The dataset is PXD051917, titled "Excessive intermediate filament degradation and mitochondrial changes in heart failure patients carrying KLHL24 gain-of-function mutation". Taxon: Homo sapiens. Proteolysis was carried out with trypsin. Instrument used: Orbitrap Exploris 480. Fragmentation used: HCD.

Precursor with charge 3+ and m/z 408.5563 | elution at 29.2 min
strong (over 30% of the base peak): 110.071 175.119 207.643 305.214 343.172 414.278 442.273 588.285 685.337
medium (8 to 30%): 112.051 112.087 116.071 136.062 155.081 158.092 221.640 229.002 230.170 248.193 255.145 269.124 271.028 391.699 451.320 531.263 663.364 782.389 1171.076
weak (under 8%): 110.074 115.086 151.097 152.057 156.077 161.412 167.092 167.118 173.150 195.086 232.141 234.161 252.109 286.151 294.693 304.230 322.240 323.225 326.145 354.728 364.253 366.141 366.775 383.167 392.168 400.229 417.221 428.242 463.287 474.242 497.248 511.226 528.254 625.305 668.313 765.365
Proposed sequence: [TMTpro]-HPPGGGGGQR
ID confidence: 99%
Modifications: a TMTpro tag on the N-terminus; Elemental formula: C45[13C]7H83N17[15N]2O15; Calculated monoisotopic mass: 1222.6492 Da; Share of listed intensity explained: 69%; Protein: RNA-binding protein 15 (RBM15, Q96T37); Protein positions: 282-291
Matched peaks:
- 175.119: y1 +R
- 417.221: y4 +GGQ
- 474.242: y5 +G
- 531.263: y6 +G
- 588.285: y7 +G
- 685.337: y8 +P
- 343.172: y8++
- 782.389: y9 +P
- 391.699: y9++
- 442.273: b1 +[TMTpro]-H
- 221.640: b1++
- 158.092: y1-NH3
- 286.151: y2-NH3
- 668.313: y8-NH3
- 765.365: y9-NH3
- 414.278: a1
- 155.081: int. PG
- 269.124: int. PGGG
- 326.145: int. PGGGG
- 383.167: int. PGGGGG
- 110.071: immonium H
- 112.087: immonium R-NH3
- 305.214: cleaved tag